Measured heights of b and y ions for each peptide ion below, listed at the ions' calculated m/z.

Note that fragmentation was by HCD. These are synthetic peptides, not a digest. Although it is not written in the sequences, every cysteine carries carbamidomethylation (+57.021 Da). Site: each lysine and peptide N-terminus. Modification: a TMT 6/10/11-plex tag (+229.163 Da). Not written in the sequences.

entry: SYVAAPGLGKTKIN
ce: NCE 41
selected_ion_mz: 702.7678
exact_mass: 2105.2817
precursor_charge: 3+
peak_list:
  650.371: 100  # b4
  480.266: 84  # b2
  579.334: 81  # b3
  317.202: 74  # b1
  721.408: 70  # b5
  704.450: 14  # y4
  728.966: 13  # y10(2+)
  764.485: 11  # y11(2+)
  559.869: 10  # y6(2+)
  603.403: 10  # y3
  1385.888: 9  # y9
  875.482: 8  # b7
  616.411: 7  # y7(2+)
  895.551: 7  # y13(2+)
  1118.730: 7  # y6
  701.927: 6  # b10(2+)
  531.358: 4  # y5(2+)
  752.450: 4  # b11(2+)
  988.567: 4  # b8
  133.061: 3  # y1
  644.921: 3  # y8(2+)
  814.019: 3  # y12(2+)
  931.079: 3  # b12(2+)
  1288.835: 3  # y8
  818.461: 2  # b6
  1045.588: 2  # b9
  1061.708: 1  # y5

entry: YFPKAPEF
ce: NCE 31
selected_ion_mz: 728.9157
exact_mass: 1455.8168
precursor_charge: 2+
peak_list:
  917.529: 100  # y6
  533.328: 89  # b5(2+)
  540.302: 82  # b2
  646.376: 77  # b7(2+)
  393.234: 76  # b1
  1064.598: 45  # y7
  497.810: 35  # b4(2+)
  392.182: 16  # y3
  820.477: 10  # y5
  994.613: 8  # b4
  532.803: 7  # y7(2+)
  463.219: 4  # y4
  581.855: 4  # b6(2+)
  637.355: 3  # b3
  166.086: 2  # y1
  295.129: 2  # y2
  459.268: 2  # y6(2+)

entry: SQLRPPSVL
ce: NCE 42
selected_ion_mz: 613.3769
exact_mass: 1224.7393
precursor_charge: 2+
peak_list:
  512.308: 100  # y5
  445.261: 55  # b2
  558.345: 31  # b3
  317.202: 20  # b1
  498.295: 20  # b7(2+)
  415.255: 19  # y4
  357.727: 17  # b4(2+)
  909.552: 15  # y8
  231.170: 9  # y2
  714.446: 9  # b4
  547.830: 8  # b8(2+)
  668.409: 8  # y6
  132.102: 6  # y1
  781.493: 6  # y7
  406.253: 4  # b5(2+)
  318.202: 3  # y3
  454.779: 2  # b6(2+)

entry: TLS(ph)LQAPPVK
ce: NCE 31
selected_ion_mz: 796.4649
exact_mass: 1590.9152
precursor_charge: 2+
peak_list:
  669.450: 100  # y4
  376.276: 38  # y1
  331.218: 21  # b1
  572.397: 19  # y3
  740.487: 19  # y5
  444.302: 14  # b2
  852.443: 5  # b5
  923.480: 5  # b6
  475.344: 4  # y2
  868.545: 4  # y6
  981.629: 4  # y7

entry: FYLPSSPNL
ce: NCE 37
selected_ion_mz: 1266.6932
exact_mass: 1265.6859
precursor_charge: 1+
peak_list:
  540.302: 100  # b2
  377.239: 81  # b1
  653.386: 39  # b3
  343.198: 15  # y3
  246.145: 4  # y2
  837.471: 4  # b5
  430.230: 3  # y4
  614.314: 3  # y6
  750.439: 2  # b4
  924.503: 2  # b6

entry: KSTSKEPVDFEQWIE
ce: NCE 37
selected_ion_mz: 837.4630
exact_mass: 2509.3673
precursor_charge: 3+
peak_list:
  830.498: 100  # b9(2+)
  968.553: 52  # b11(2+)
  674.924: 49  # b6(2+)
  1032.583: 49  # b12(2+)
  261.145: 20  # y2
  772.984: 20  # b8(2+)
  904.032: 15  # b10(2+)
  587.428: 12  # b1
  148.060: 11  # y1
  610.403: 9  # b5(2+)
  723.450: 9  # b7(2+)
  294.218: 3  # b1(2+)
  1348.840: 3  # b6
  337.734: 2  # b2(2+)
  388.258: 2  # b3(2+)
  1125.622: 2  # b13(2+)
  447.224: 1  # y3
  775.508: 1  # b3
  862.540: 1  # b4